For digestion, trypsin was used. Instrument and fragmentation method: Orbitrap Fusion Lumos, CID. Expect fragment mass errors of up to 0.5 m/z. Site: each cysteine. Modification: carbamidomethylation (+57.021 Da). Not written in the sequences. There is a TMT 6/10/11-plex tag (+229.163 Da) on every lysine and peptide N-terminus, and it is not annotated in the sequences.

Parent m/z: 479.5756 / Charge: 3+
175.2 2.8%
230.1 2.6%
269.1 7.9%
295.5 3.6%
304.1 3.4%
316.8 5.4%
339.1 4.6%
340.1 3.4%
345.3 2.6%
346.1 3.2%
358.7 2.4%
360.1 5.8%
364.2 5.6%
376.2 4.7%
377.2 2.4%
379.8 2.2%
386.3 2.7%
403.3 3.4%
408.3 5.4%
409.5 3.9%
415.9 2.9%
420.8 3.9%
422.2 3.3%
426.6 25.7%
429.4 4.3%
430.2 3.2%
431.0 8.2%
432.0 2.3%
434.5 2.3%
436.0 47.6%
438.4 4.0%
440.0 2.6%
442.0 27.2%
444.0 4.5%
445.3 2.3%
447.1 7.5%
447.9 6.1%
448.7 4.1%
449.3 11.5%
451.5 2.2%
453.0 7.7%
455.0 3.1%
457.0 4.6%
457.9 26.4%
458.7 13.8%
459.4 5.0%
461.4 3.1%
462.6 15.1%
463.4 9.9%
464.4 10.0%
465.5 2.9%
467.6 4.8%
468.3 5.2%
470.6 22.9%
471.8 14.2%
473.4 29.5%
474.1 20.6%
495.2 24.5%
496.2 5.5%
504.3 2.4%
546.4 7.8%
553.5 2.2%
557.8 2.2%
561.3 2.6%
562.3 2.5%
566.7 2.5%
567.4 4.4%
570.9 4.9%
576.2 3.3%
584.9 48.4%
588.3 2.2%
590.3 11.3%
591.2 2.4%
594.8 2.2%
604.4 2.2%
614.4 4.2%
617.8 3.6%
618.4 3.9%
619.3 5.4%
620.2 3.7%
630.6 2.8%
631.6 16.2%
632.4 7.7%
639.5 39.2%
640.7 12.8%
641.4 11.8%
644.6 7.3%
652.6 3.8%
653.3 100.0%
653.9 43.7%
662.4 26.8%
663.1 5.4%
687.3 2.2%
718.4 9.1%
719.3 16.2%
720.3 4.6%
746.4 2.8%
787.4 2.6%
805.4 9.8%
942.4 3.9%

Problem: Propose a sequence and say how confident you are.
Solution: SCLQSHPEHI
Chance of being right: 0.99

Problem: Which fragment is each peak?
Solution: 269.1 y2, 495.2 y4, 632.4 y5, 719.3 y6, 590.3 b3, 718.4 b4, 805.4 b5, 584.9 b8++, 653.3 b9++, 436.0 b9+++, 449.3 a2, 471.8 b6++ or y8-H2O++, 496.2 y4 isotope, 591.2 b3 isotope, 720.3 y6 isotope